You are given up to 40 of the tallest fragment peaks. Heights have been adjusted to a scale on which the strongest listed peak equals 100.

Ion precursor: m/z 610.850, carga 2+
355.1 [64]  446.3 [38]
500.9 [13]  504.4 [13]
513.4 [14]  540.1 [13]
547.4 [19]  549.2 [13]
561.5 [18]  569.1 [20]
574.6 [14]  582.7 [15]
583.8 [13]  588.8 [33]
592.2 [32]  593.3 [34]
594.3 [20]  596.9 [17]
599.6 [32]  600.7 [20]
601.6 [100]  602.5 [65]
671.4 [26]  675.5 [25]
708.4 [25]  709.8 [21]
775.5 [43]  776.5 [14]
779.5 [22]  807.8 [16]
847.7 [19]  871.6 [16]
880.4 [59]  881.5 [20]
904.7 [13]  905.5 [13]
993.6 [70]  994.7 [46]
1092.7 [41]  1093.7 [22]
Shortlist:
1. KVITAFN(deam)EGLK [0.99]
Chemical formula: C56H93N13O17 | Share of listed intensity explained: 53% | Bonds covered: 7 of 10 | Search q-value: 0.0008 | Precursor neutral mass: 1219.685 Da
Peak assignments:
355.1 [64](y6++)  446.3 [38](y4)
500.9 [13](?)  504.4 [13](?)
513.4 [14](b5)  540.1 [13](?)
547.4 [19](?)  549.2 [13](?)
561.5 [18](y5)  569.1 [20](?)
574.6 [14](?)  582.7 [15](?)
583.8 [13](?)  588.8 [33](?)
592.2 [32](?)  593.3 [34](?)
594.3 [20](?)  596.9 [17](?)
599.6 [32](?)  600.7 [20](?)
601.6 [100](p-H2O++)  602.5 [65](?)
671.4 [26](?)  675.5 [25](?)
708.4 [25](y6)  709.8 [21](?)
775.5 [43](b7)  776.5 [14](b7 isotope)
779.5 [22](y7)  807.8 [16](?)
847.7 [19](?)  871.6 [16](?)
880.4 [59](y8)  881.5 [20](y8 isotope)
904.7 [13](?)  905.5 [13](?)
993.6 [70](y9)  994.7 [46](y9 isotope)
1092.7 [41](y10)  1093.7 [22](y10 isotope)

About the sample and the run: The sample was sourced from Mus musculus. Experimental condition: run type: fraction series; material: brain; extract: whole proteome, in-gel tryptic digest; fraction: 12. Digestion of the proteins employed trypsin. Acquisition details: instrument LTQ Orbitrap, fragmentation CID. Fragment masses are of low resolution, good to about 0.5 m/z.